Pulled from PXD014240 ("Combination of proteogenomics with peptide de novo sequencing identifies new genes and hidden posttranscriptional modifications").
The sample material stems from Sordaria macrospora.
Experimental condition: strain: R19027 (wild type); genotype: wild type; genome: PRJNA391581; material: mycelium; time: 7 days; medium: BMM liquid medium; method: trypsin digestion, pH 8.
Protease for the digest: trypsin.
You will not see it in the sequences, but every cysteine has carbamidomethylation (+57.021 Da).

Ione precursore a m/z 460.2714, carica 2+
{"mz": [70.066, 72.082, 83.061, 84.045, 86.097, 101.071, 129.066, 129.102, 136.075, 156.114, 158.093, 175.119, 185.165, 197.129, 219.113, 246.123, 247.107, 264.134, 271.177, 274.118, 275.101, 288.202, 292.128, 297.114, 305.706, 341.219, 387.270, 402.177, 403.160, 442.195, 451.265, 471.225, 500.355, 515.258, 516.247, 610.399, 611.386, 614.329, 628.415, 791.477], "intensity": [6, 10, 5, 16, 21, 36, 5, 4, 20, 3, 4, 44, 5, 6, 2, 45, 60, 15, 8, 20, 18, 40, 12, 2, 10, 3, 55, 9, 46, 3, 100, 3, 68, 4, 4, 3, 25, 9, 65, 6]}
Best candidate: QYQLVIR (prob. 99%)
Molecular formula: C42H70N12O11 | Calculated monoisotopic mass: 918.5287 Da | Mass error: -0.5 ppm | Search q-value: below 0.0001 | Protein match: aspartate--tRNA ligase (SMACR_03897, A0A8S8ZSB5) | Organism: Sordaria macrospora | Neutral mass: 918.528 Da | Residues the ladder does not order: none
Peaks accounted for:
mz,ion
175.119,y1 +R
288.202,y2 +I
387.270,y3 +V
500.355,y4 +L
628.415,y5 +Q
791.477,y6 +Y
292.128,b2 +QY
158.093,y1-NH3
271.177,y2-NH3
611.386,y5-NH3
274.118,b2-H2O
275.101,b2-NH3
402.177,b3-H2O
403.160,b3-NH3
515.258,b4-H2O
516.247,b4-NH3
614.329,b5-H2O
101.071,a1
264.134,a2
451.265,parent-H2O^2
341.219,QLV internal
72.082,imm(V)
84.045,imm(Q-NH3)
86.097,imm(L/I)
136.075,imm(Y)